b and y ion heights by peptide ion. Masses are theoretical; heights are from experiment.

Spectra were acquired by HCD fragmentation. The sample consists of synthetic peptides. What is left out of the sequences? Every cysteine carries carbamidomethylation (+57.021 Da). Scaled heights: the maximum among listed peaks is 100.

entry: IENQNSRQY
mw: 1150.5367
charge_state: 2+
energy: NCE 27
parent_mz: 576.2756
mzs: [182.081,243.134,455.212,466.241,553.273,667.316,795.374,909.417,1038.460]
intensities: [13.7,100.0,10.8,18.3,29.5,63.0,31.6,67.2,20.7]
ann: ["y1","b2","y7(2+)","y3","y4","y5","y6","y7","y8"]

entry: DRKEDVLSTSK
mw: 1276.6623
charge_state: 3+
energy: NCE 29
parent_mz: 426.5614
mzs: [147.113,200.619,211.616,234.145,265.140,268.158,272.135,317.692,322.654,335.193,372.188,375.206,400.230,422.225,428.730,472.246,503.774,522.770,529.273,535.309,566.286,634.377,644.300,743.368,749.404,856.452,878.447,943.484]
intensities: [19.8,0.6,1.2,25.3,10.1,6.1,5.1,1.4,70.8,18.4,33.3,0.3,7.2,100.0,13.0,4.0,0.8,2.6,9.1,60.6,2.6,15.6,25.8,12.8,3.9,3.3,0.5,1.0]
ann: ["y1","b3(2+)","y4(2+)","y2","b4(2+)","y5(2+)","b2","y6(2+)","b5(2+)","y3","b6(2+)","y7(2+)","b3","y4","b7(2+)","b8(2+)","y9(2+)","b9(2+)","b4","y5","b10(2+)","y6","b5","b6","y7","b7","y8","b8"]

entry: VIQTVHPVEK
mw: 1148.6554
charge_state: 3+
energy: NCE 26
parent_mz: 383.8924
mzs: [147.113,213.160,236.642,276.155,305.171,375.224,405.229,469.259,472.277,525.801,609.336,708.404,809.452]
intensities: [64.8,21.2,10.3,17.3,13.0,9.6,9.1,14.6,100.0,19.6,32.2,24.9,53.9]
ann: ["y1","b2","y4(2+)","y2","y5(2+)","y3","y7(2+)","y8(2+)","y4","y9(2+)","y5","y6","y7"]

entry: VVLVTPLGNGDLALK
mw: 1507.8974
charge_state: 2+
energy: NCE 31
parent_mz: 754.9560
mzs: [147.113,199.144,260.197,312.228,331.234,411.297,444.318,499.287,512.344,549.811,616.366,730.409,787.431,900.515,997.568,1098.615,1197.684,1310.768]
intensities: [7.8,64.2,4.5,74.1,3.1,16.3,5.6,24.8,10.9,19.3,4.8,4.6,18.1,7.1,100.0,47.9,17.5,8.7]
ann: ["y1","b2","y2","b3","y3","b4","y4","y10(2+)","b5","y11(2+)","y6","y7","y8","y9","y10","y11","y12","y13"]

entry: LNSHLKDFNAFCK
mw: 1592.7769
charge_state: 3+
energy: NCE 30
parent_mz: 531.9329
mzs: [147.113,228.134,307.143,315.166,347.206,404.719,452.225,454.212,478.253,515.245,525.249,535.275,565.309,570.793,571.787,639.292,640.316,644.328,683.832,724.343,740.854,808.431,901.387,955.500,1029.482,1142.566]
intensities: [25.8,28.8,44.0,6.9,2.5,7.9,18.2,41.6,4.4,20.1,56.3,3.1,9.6,4.3,15.5,32.5,45.7,2.9,81.6,11.1,100.0,8.5,28.3,2.8,26.9,18.9]
ann: ["y1","b2","y2","b3","b6(2+)","b7(2+)","b4","y3","b8(2+)","y8(2+)","y4","b9(2+)","b5","b10(2+)","y9(2+)","y5","y10(2+)","b11(2+)","y11(2+)","b12(2+)","y12(2+)","b7","y7","b8","y8","y9"]

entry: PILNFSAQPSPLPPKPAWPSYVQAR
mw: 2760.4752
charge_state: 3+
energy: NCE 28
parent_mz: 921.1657
mzs: [175.119,211.144,324.228,374.215,438.271,585.340,587.804,672.372,700.378,723.378,743.409,748.904,820.431,853.972,871.467,946.015,1006.510,1010.044,1045.563,1055.552,1089.079,1162.613,1174.600,1219.634,1265.689,1276.176,1302.695,1399.748,1496.801]
intensities: [5.5,50.7,21.3,2.4,14.1,11.4,4.0,5.3,4.1,1.8,6.2,100.0,22.3,10.8,18.3,67.7,5.4,7.9,16.8,6.3,37.6,20.1,36.0,29.6,9.0,27.5,2.9,8.8,18.6]
ann: ["y1","b2","b3","y3","b4","b5","y10(2+)","b6","y12(2+)","y6","b7","y13(2+)","y7","y15(2+)","b8","y17(2+)","y8","y18(2+)","y19(2+)","b10","y20(2+)","y21(2+)","y10","y22(2+)","b12","y23(2+)","y11","y12","y13"]

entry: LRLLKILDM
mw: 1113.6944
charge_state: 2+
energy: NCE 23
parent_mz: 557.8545
mzs: [150.058,265.085,369.273,378.169,425.815,483.329,491.253,496.361,619.348,624.456,737.540,850.624]
intensities: [7.1,15.2,5.9,11.0,29.0,100.0,5.9,7.6,3.5,14.1,18.5,16.0]
ann: ["y1","y2","b6(2+)","y3","b7(2+)","b8(2+)","y4","b4","y5","b5","b6","b7"]

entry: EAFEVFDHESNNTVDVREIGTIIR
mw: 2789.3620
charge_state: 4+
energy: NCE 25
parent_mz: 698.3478
mzs: [175.119,201.087,348.155,424.254,477.198,479.296,495.951,528.830,533.965,559.356,576.266,586.343,635.878,651.676,686.401,690.019,739.042,743.423,772.064,800.444,815.079,843.960,864.101,887.780,908.482,977.011,1034.525]
intensities: [2.2,13.3,3.8,0.8,4.2,1.0,0.7,42.7,0.9,2.0,1.7,18.7,36.4,10.8,19.8,14.1,100.0,14.4,84.3,7.9,47.7,8.2,49.4,4.2,4.7,1.8,1.4]
ann: ["y1","b2","b3","y11(3+)","b4","y8(2+)","y13(3+)","y9(2+)","y14(3+)","y5","b5","y10(2+)","y11(2+)","y17(3+)","y12(2+)","y18(3+)","y19(3+)","y13(2+)","y20(3+)","y14(2+)","y21(3+)","y15(2+)","y22(3+)","y23(3+)","y16(2+)","y17(2+)","y18(2+)"]

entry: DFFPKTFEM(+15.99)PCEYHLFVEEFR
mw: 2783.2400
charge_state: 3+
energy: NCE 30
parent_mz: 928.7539
mzs: [175.119,263.103,322.187,410.171,451.230,538.780,580.273,620.311,635.319,679.341,684.833,736.366,813.375,826.409,886.892,923.384,939.493,951.413,979.926,1012.477,1024.948,1075.472,1076.552,1139.519,1159.513,1188.045,1239.616,1261.580,1368.658,1625.742]
intensities: [23.2,100.0,76.1,15.8,18.3,25.8,21.8,14.3,4.2,33.2,4.4,11.1,57.4,93.9,12.9,18.4,78.8,7.3,7.2,9.0,16.8,28.0,45.1,11.4,10.0,40.5,21.6,6.6,9.0,26.5]
ann: ["y1","b2","y2","b3","y3","y8(2+)","y4","y9(2+)","b5","y5","y10(2+)","b6","y12(2+)","y6","y13(2+)","b14(2+)","y7","y14(2+)","b15(2+)","b8","y15(2+)","y16(2+)","y8","y17(2+)","b9","y18(2+)","y9","y19(2+)","y10","y12"]